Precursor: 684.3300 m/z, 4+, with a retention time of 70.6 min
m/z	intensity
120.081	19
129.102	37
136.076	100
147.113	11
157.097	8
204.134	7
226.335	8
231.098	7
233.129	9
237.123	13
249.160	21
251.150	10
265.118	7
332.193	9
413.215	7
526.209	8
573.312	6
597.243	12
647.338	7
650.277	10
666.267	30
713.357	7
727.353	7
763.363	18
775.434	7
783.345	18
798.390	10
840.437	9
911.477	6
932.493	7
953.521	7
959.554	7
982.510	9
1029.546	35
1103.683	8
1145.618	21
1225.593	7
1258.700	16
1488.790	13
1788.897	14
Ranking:
#1 HIDC(cam)ASVYGNETEIGEALKESVGAGK: very high
Error: -0.2 ppm
Intensity explained: 62%
Bond coverage: 14 of 25
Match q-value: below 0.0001
Protein's organism: Rattus norvegicus
Observed mass: 2733.291 Da
Stretches of unproven order: H1-I2, D3-C4, S6-V7, G9-E11, T12-E13, G15-E16, A17-L18, E20-V22, G23-A24
Peak identities:
- 129.102: y1-H2O
- 136.076: Y immonium
- 147.113: y1
- 157.097: VG internal
- 204.134: y2
- 231.098: ET internal
- 251.150: b2
- 332.193: y4
- 526.209: b4
- 573.312: y12^2
- 597.243: b5
- 647.338: y7
- 666.267: b6-H2O
- 713.357: y21^3
- 775.434: y8
- 783.345: b7
- 959.554: y10
- 1145.618: y12
- 1258.700: y13
- 1488.790: y15
- 1788.897: y18
Probable co-eluting peptide: YIYKGFESPSDNSSAMLLQWHEK/4 at m/z 683.33, with y3 413.215, y5 727.353, y6 840.437, y7 953.521

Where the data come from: Species sampled: Rattus norvegicus. The study asks how androgen deprivation by orchiectomy changes the visual cortex proteome of male Brown Norway rats. It also tests whether brain-targeted estradiol delivery from DHED prodrug eye drops reverses these changes. The discovery comparison is intact (naive) versus orchiectomized rats, n=5 each; a second set compares orchiectomized rats given DHED or vehicle eye drops for 21 days. Recorded for this sample: strain: Brown Norway; material: visual cortex. Proteins were digested with trypsin. Note that the instrument was Orbitrap Exploris 480.